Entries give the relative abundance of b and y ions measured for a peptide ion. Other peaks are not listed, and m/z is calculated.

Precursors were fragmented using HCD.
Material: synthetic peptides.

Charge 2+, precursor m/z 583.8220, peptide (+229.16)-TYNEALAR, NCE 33
[175.119 100] y1
[331.218 22] b1
[430.277 44] y4
[494.281 11] b2
[559.320 22] y5
[608.324 22] b3
[673.363 11] y6
[737.367 67] b4
[808.404 89] b5
[836.426 33] y7
[921.488 56] b6
[992.525 44] b7

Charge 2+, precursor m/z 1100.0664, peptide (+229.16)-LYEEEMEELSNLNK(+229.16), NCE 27
[343.254 96] b1
[376.276 78] y1
[490.319 75] y2
[506.318 56] b2
[603.403 21] y3
[635.360 58] b3
[717.446 49] y4
[764.403 42] b4
[804.478 100] y5
[893.445 51] b5
[917.562 51] y6
[1024.486 43] b6
[1046.604 63] y7
[1153.528 46] b7
[1175.647 42] y8
[1282.571 40] b8
[1306.687 34] y9
[1395.655 36] b9
[1564.773 23] y11

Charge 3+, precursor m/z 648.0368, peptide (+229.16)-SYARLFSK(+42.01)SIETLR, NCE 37
[175.119 91] y1
[288.203 12] y2
[317.202 10] b1
[354.206 28] b4²⁺
[389.251 47] y3
[480.266 17] b2
[518.293 21] y4
[551.303 18] b3
[612.851 17] b8²⁺
[631.377 23] y5
[656.367 65] b9²⁺
[712.909 34] b10²⁺
[718.409 58] y6
[777.430 100] b11²⁺
[813.454 6] y13²⁺
[827.954 38] b12²⁺
[884.496 16] b13²⁺
[888.515 21] y7
[975.547 39] y8
[1054.588 14] b7
[1122.615 18] y9
[1235.699 14] y10

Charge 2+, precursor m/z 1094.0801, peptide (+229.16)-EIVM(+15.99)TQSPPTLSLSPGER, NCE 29
[175.119 15] y1
[359.213 46] b1
[458.236 31] y4
[472.297 54] b2
[545.268 15] y5
[571.365 54] b3
[718.401 15] b4
[745.384 15] y7
[819.448 15] b5
[858.468 8] y8
[947.507 23] b6
[1034.539 46] b7
[1056.568 15] y10
[1153.621 100] y11
[1240.653 46] y12
[1368.712 23] y13
[1469.759 31] y14
[1616.795 15] y15
[1715.863 8] y16
[1729.924 8] b14

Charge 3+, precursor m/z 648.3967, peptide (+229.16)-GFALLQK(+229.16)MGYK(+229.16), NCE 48
[287.192 44] b1
[376.276 32] y1
[434.260 62] b2
[505.297 100] b3
[539.339 11] y2
[542.833 2] y5²⁺
[596.361 28] y3
[606.862 2] y6²⁺
[608.895 6] b7²⁺
[618.381 59] b4
[674.415 3] b8²⁺
[727.401 19] y4
[731.465 23] b5
[859.524 12] b6
[1084.659 1] y5

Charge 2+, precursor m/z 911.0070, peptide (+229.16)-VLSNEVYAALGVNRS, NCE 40
[262.151 6] y2
[329.239 100] b1
[376.194 6] y3
[442.323 37] b2
[475.262 4] y4
[529.355 16] b3
[532.284 12] y5
[643.398 19] b4
[645.368 8] y6
[716.405 10] y7
[772.440 60] b5
[787.442 11] y8
[871.509 44] b6
[950.505 15] y9
[1034.572 15] b7
[1049.574 18] y10
[1105.609 14] b8
[1176.646 8] b9
[1178.616 6] y11
[1289.730 2] b10
[1292.659 11] y12
[1379.691 15] y13
[1492.775 11] y14

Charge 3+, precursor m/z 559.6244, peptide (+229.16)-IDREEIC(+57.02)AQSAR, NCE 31
[175.119 94] y1
[231.127 1] y4²⁺
[246.156 10] y2
[266.646 1] y5²⁺
[307.695 28] b3²⁺
[333.188 18] y3
[343.254 8] b1
[346.661 17] y6²⁺
[372.216 19] b4²⁺
[403.203 4] y7²⁺
[436.737 75] b5²⁺
[458.281 40] b2
[461.247 26] y4
[493.279 17] b6²⁺
[532.284 54] y5
[573.295 35] b7²⁺
[608.813 35] b8²⁺
[610.296 69] y10²⁺
[667.810 14] y11²⁺
[672.843 81] b9²⁺
[692.314 100] y6
[716.359 86] b10²⁺
[751.877 68] b11²⁺
[805.398 53] y7
[872.468 3] b5
[934.441 17] y8
[985.552 3] b6
[1063.484 17] y9
[1216.619 3] b8

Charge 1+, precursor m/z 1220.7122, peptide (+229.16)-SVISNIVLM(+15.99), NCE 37
[166.053 3] y1
[279.137 3] y2
[317.202 28] b1
[416.271 53] b2
[529.355 44] b3
[616.387 38] b4
[730.430 100] b5
[843.514 53] b6
[942.582 25] b7
[1055.666 4] b8

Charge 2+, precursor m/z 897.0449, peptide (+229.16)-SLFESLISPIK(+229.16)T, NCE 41
[317.202 72] b1
[430.286 63] b2
[477.323 48] y2
[577.355 48] b3
[590.407 7] y3
[687.460 73] y4
[706.397 76] b4
[774.492 51] y5
[793.429 100] b5
[837.516 6] b11²⁺
[887.576 15] y6
[906.513 61] b6
[1000.660 5] y7
[1019.597 36] b7
[1087.692 9] y8
[1106.630 22] b8
[1216.735 5] y9
[1316.766 3] b10

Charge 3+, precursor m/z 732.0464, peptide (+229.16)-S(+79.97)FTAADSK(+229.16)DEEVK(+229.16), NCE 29
[376.276 21] y1
[397.169 16] b1
[475.344 11] y2
[603.361 3] y6²⁺
[604.387 8] y3
[646.877 100] y7²⁺
[673.841 5] b8²⁺
[704.390 17] y8²⁺
[733.429 21] y4
[739.909 12] y9²⁺
[775.427 16] y10²⁺
[787.359 2] b5
[795.876 3] b10²⁺
[825.951 12] y11²⁺
[848.456 5] y5
[860.398 5] b11²⁺
[899.485 18] y12²⁺
[902.386 13] b6